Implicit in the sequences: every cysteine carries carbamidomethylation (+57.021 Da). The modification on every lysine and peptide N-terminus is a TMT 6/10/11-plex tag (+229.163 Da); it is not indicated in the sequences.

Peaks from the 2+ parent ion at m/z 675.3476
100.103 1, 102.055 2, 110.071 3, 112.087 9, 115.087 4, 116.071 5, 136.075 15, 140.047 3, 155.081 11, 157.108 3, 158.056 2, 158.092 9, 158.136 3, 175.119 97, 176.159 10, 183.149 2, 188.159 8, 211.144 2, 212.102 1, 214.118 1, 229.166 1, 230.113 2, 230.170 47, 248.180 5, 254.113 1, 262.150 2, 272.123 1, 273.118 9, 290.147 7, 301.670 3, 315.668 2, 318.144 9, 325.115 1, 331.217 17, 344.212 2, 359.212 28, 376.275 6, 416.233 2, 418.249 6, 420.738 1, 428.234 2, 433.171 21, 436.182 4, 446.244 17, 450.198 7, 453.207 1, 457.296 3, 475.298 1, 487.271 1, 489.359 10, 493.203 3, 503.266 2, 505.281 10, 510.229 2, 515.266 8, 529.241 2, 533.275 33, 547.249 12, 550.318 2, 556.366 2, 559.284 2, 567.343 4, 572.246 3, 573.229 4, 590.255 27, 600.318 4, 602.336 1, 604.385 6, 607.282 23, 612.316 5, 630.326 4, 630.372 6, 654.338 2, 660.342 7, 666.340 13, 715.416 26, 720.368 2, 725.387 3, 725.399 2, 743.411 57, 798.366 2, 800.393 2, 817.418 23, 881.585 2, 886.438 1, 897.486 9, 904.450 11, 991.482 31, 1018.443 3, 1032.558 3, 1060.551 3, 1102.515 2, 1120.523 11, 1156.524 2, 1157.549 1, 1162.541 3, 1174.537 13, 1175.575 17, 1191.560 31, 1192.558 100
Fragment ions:
| m/z | ion |
|---|---|
| 175.119 | y1 +R |
| 290.147 | y2 +D |
| 453.207 | y3 +Y |
| 510.229 | y4 +G |
| 607.282 | y5 +P |
| 720.368 | y6 +L |
| 817.418 | y7 +P |
| 904.450 | y8 +S |
| 991.482 | y9 +S |
| 359.212 | b1 +E |
| 446.244 | b2 +S |
| 533.275 | b3 +S |
| 630.326 | b4 +P |
| 743.411 | b5 +L |
| 897.486 | b7 +PG |
| 1060.551 | b8 +Y |
| 1175.575 | b9 +D |
| 157.108 | y1-H2O |
| 158.092 | y1-NH3 |
| 273.118 | y2-NH3 |
| 436.182 | y3-NH3 |
| 493.203 | y4-NH3 |
| 590.255 | y5-NH3 |
| 800.393 | y7-NH3 |
| 886.438 | y8-H2O |
| 428.234 | b2-H2O |
| 515.266 | b3-H2O |
| 612.316 | b4-H2O |
| 725.399 | b5-H2O |
| 331.217 | a1 |
| 418.249 | a2 |
| 505.281 | a3 |
| 602.336 | a4 |
| 715.416 | a5 |
| 1032.558 | a8 |
| 666.340 | parent-H2O++ |
| 155.081 | int(PG) |
| 183.149 | int(PL-CO) |
| 211.144 | int(PL) |
| 254.113 | int(SSP-H2O) |
| 272.123 | int(SSP) |
| 318.144 | int(PGY) |
| 433.171 | int(PGYD) |
| 102.055 | immonium E |
| 112.087 | immonium R-NH3 |
| 136.075 | immonium Y |
| 230.170 | cleaved tag |
Suggested sequence: ESSPLPGYDR
Confidence: 99%
PTMs: only the fixed ones; Theoretical neutral mass: 1348.6826 Da; Backbone bonds with an ion: 9 of 9; Protein match: SH3 domain-containing protein (NEMVEDRAFT_v1g142481, A7T203); Protein's organism: Nematostella vectensis; Observed mass: 1348.681 Da; Stretches of unproven order: none

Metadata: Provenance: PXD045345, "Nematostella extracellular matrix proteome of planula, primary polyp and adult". Species of origin: Nematostella vectensis. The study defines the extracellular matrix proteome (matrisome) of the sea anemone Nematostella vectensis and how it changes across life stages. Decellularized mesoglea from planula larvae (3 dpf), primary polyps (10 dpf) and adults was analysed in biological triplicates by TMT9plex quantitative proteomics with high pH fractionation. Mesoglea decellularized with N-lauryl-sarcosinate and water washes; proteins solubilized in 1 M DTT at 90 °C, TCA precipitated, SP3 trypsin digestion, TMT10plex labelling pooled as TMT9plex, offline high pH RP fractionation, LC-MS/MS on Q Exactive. Peptides were produced with trypsin as the protease. Instrument of acquisition: Q Exactive.